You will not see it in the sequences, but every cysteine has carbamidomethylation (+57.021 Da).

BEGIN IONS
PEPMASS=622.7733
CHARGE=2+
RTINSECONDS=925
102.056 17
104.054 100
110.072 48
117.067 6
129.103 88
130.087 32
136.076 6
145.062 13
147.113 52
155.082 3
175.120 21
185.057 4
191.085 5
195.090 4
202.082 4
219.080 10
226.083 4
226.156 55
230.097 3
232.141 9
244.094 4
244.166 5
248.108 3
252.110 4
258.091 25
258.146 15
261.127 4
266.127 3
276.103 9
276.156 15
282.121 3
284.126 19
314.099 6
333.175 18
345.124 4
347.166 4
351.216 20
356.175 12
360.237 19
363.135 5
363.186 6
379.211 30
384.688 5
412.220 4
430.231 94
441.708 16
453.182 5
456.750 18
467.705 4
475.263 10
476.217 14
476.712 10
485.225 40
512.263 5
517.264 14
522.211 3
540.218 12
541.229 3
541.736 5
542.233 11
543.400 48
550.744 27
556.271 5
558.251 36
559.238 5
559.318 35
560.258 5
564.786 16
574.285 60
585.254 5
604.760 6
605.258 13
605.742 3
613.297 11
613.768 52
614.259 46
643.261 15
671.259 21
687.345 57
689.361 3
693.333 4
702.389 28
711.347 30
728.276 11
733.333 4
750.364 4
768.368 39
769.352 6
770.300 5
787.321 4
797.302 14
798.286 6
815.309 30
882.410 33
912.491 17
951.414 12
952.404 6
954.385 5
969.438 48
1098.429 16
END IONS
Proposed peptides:
  GSMSNGHGSPGEK 0.99
Elemental formula: C48H77N17O20S
Explained intensity: 67%
Species: Homo sapiens
Precursor neutral mass: 1243.532 Da
Order not shown by the fragments: G1-S2
Annotated peaks: [(147.113, "y1"), (276.156, "y2"), (333.175, "y3"), (430.231, "y4"), (517.264, "y5"), (574.285, "y6"), (711.347, "y7"), (356.175, "y7^2"), (768.368, "y8"), (384.688, "y8^2"), (882.410, "y9"), (441.708, "y9^2"), (969.438, "y10"), (485.225, "y10^2"), (550.744, "y11^2"), (145.062, "b2"), (276.103, "b3"), (363.135, "b4"), (671.259, "b7"), (728.276, "b8"), (815.309, "b9"), (1098.429, "b12"), (129.103, "y1-H2O"), (130.087, "y1-NH3"), (258.146, "y2-H2O"), (412.220, "y4-H2O"), (556.271, "y6-H2O"), (693.333, "y7-H2O"), (347.166, "y7-H2O^2"), (476.217, "y10-H2O^2"), (476.712, "y10-NH3^2"), (541.736, "y11-H2O^2"), (542.233, "y11-NH3^2"), (585.254, "y12-H2O^2"), (258.091, "b3-H2O"), (345.124, "b4-H2O"), (797.302, "b9-H2O"), (798.286, "b9-NH3"), (117.067, "a2"), (248.108, "a3"), (643.261, "a7"), (787.321, "a9"), (613.768, "precursor-H2O^2"), (614.259, "precursor-NH3^2"), (155.082, "int(PG)"), (191.085, "int(SM-CO)"), (195.090, "int(GH)"), (202.082, "int(SN)"), (219.080, "int(SM)"), (252.110, "int(GHG)"), (282.121, "int(HGS)"), (284.126, "int(PGE)"), (102.056, "E immonium"), (104.054, "M immonium"), (110.072, "H immonium")]

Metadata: Species: Homo sapiens. Experimental condition: material: cell line; strain: A2780. Enzymatic digestion was performed using trypsin. MS2 fragmentation method: HCD.